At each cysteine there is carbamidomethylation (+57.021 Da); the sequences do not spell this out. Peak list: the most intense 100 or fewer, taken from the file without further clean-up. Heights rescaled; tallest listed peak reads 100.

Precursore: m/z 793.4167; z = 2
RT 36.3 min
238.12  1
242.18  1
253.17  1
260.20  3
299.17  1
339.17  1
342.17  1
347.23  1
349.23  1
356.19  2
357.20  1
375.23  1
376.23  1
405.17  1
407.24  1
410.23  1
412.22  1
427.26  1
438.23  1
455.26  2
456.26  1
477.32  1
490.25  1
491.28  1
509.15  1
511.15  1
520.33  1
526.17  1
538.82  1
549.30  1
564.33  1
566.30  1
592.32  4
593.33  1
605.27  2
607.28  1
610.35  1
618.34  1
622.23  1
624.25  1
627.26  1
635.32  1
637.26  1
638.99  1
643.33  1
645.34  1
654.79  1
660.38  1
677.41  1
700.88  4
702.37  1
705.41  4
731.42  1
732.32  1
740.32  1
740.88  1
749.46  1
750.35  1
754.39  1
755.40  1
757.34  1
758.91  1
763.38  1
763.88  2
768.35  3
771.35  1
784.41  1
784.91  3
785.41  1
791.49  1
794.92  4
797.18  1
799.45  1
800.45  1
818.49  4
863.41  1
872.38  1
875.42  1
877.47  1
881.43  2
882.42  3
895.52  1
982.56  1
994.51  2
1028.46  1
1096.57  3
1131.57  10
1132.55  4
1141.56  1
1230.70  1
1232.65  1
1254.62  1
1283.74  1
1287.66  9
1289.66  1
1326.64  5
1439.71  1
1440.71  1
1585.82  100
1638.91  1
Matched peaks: 242.18 is y2-H2O, 260.20 is y2, 299.17 is b3, 356.19 is b4, 357.20 is b4 isotope, 427.26 is a5, 438.23 is b5-NH3, 455.26 is b5, 456.26 is b5 isotope, 490.25 is y4, 491.28 is b9++, 509.15 is internal YDDD, 564.33 is a6, 566.30 is y9++, 592.32 is b6, 605.27 is y5, 635.32 is y11-H2O++, 677.41 is a7, 700.88 is y12++, 705.41 is b7, 768.35 is y6, 784.41 is prec-H2O++, 784.91 is prec-NH3++, 785.41 is prec-NH3++ isotope, 818.49 is b8, 863.41 is y7-H2O, 881.43 is y7, 994.51 is y8, 1096.57 is b10, 1131.57 is y9, 1287.66 is y11, 1326.64 is b12, 1439.71 is b13, 1440.71 is b13 isotope, 1585.82 is prec
Possible peptides: {"ANIGVHIIYDDDIK": "low", "ANIGVHLIYDDDIK": "low"}
Mass alone cannot separate the I and L versions.

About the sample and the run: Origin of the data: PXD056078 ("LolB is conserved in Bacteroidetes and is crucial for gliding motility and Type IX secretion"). The material is from Flavobacterium johnsoniae. The enzyme used for digestion was trypsin. Tandem mass spectra were obtained on timsTOF Pro.